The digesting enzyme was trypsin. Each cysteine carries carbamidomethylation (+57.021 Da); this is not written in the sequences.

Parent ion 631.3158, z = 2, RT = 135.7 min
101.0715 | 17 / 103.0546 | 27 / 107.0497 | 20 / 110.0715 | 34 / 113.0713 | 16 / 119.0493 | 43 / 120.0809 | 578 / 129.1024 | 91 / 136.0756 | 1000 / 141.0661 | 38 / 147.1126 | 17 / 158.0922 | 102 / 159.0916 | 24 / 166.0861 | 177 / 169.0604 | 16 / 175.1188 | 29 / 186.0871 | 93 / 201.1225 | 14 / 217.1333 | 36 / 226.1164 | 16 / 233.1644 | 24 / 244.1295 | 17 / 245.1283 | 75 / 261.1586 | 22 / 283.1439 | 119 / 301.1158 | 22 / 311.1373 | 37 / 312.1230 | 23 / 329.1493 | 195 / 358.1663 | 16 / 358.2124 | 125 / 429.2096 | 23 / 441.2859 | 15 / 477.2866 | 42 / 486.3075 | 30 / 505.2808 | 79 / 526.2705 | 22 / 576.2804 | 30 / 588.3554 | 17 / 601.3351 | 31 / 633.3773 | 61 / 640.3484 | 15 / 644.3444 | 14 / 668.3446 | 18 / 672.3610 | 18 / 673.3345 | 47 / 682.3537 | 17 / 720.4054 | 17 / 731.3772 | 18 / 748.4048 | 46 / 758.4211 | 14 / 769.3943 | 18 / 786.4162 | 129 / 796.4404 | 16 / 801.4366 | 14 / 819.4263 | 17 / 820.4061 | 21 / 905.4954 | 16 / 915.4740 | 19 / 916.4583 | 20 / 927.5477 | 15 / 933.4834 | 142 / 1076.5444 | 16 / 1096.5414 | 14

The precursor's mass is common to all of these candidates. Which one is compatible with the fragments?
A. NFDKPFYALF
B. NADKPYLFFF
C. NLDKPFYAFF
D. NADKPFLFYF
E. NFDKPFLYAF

D fits best. Matched b and y ions by option: 2 for A, 7 for B, 2 for C, 10 for D and 2 for E.

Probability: 99%
Matched peaks: Imm-Y 136.0756; Imm-F 120.0809; y2 329.1493; y1 166.0861; b8 933.4834; b7 786.4162; PFL internal 358.2124; a2 158.0922; b2 186.0871; PFLF internal 505.2808; PF internal 245.1283; b6 673.3345; y2-H2O 311.1373; PF-CO internal 217.1333; KPFL internal 486.3075; FL-CO internal 233.1644; b4 429.2096; b3 301.1158; FL internal 261.1586; b8-NH3 916.4583; b8-H2O 915.4740; PFLFY internal 668.3446; b7-NH3 769.3943; DK internal 244.1295; y8 1076.5444; b2-NH3 169.0604; a7 758.4211; b9 1096.5414